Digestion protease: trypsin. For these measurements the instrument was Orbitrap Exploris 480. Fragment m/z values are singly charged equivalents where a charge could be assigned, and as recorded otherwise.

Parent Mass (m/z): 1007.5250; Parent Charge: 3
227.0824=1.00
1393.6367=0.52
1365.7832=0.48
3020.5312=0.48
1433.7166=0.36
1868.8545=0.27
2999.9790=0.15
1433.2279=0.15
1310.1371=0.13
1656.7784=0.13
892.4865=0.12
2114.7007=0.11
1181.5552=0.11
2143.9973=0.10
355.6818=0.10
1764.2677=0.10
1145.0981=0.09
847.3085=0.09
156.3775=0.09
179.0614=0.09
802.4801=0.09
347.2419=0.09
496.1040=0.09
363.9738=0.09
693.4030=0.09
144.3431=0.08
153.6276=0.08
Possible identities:
1. [TMTpro]-VSTEK[TMTpro]PDVYPDC[Carbamidomethyl]ESVGVEVFR, probability 60%
Neutral mass: 3019.553 Da
Fragment annotation: 1393.64 y12 | 1365.78 b7 | 892.49 y8 | 1181.56 y10